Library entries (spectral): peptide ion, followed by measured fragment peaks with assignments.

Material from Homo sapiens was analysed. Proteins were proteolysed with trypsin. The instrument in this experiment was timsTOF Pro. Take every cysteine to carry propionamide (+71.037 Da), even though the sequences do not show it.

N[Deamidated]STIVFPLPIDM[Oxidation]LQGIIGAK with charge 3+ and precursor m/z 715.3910
-----
286.105 9 "b3-H2O"
304.115 6 "b3"
317.228 9
326.175 9
358.214 13 "int(FPL)"
362.688 6
381.179 8
388.257 9 "y4"
389.207 9
395.192 6
399.187 39 "b4-H2O"
417.201 19 "b4"
458.287 9
470.265 21
488.270 11 "a5"
488.283 9
498.256 30 "b5-H2O"
516.268 37 "b5"
519.253 6
530.749 6
546.249 8
554.893 8
558.363 44 "y6"
570.776 6
582.864 8
604.354 16 "y12-CH4SO^2+"
605.044 7
605.747 6
627.838 8 "y12-NH3^2+"
635.341 11 "a6"
636.332 7
636.355 100 "y12^2+"
652.993 6
660.904 7
663.328 43 "b6"
674.338 7
682.057 9
683.339 6 "int(PLPIDM[Oxidation])"
683.372 7
686.421 50 "y7"
692.900 14 "y13^2+"
741.427 64 "y14^2+"
760.388 20 "b7"
760.436 6
765.906 7
796.424 6
799.509 25 "y8"
814.932 6
814.958 42 "y15^2+"
838.462 6
864.986 6
865.003 7
873.469 20 "b8"
882.543 7 "y9-CH4SO"
884.455 11
930.480 6
946.535 14 "y9"
1035.561 6
1037.567 6
1061.566 28 "y10"
1063.570 13
1175.648 7
1271.697 15 "y12"
1483.864 6
-----
Reliability: 98%

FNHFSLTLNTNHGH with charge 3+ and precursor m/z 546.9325
-----
285.138 23
308.139 9 "b5-H2O^2+"
331.640 10 "y6-NH3^2+"
340.154 8 "y6^2+"
350.158 43 "y3"
354.155 13
360.144 7
381.171 17 "b3-H2O"
382.154 9 "b3-NH3"
382.169 8
399.178 44 "b3"
427.172 9
439.205 11
464.201 27 "y4"
467.202 8 "int(NTNH)"
467.245 8
486.214 10 "int(NHFS)"
501.224 9
507.192 9
514.212 8
518.256 14
565.248 55 "y5"
568.292 19
575.231 8
581.287 10
586.301 8
587.304 12
592.274 10
598.261 11
599.243 11
605.288 9
615.270 26 "b5-H2O"
616.262 19
617.252 8
633.278 59 "b5"
644.260 13
661.277 10 "y6-H2O"
662.262 35 "y6-NH3"
662.287 14
663.274 31
679.289 100 "y6"
682.327 9
690.260 20
700.353 17
711.326 15
716.323 12
721.331 8
728.351 36 "b6-H2O"
746.356 25 "b6"
774.365 10 "y7-H2O"
775.356 8 "y7-NH3"
776.347 15
792.376 32 "y7"
797.378 11
802.386 8
803.339 7
803.386 16
819.415 9 "a7"
829.401 50 "b7-H2O"
847.408 24 "b7"
876.395 12 "y8-NH3"
893.425 25 "y8"
895.428 10
1006.499 7 "y9"
-----
Reliability: 99%

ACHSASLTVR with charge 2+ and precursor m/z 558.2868
-----
220.114 4
223.109 5
266.156 4
278.128 5
290.122 4
312.110 6 "int(CH)"
326.143 4
331.699 5
341.115 4
353.680 4
380.203 5
383.151 10 "b3"
389.242 9
408.187 4
412.700 5
414.234 4
426.736 18 "y8-H2O^2+"
435.745 41 "y8^2+"
457.221 6
464.760 4
466.731 6
475.242 5
488.317 13 "y4"
499.247 4
499.747 5
502.268 5
505.245 6
513.239 5
518.258 4
522.766 14 "y9^2+"
523.783 4
527.250 15
527.271 4
541.272 4
549.281 8 "precursor-H2O^2+"
550.265 7
551.295 14
569.276 4
570.314 4
575.347 12 "y5"
576.361 15
583.247 4
591.346 4
606.298 5
631.304 11
646.390 47 "y6"
655.265 5
672.287 19
712.364 6
715.415 7 "y7-H2O"
730.372 10
733.420 100 "y7"
744.412 4
748.344 6
842.392 18 "b8"
846.456 8
859.414 23
870.479 40 "y8"
877.417 5
933.487 9
941.449 6 "b9"
971.467 4
972.495 5
990.510 36
-----
Reliability: 99%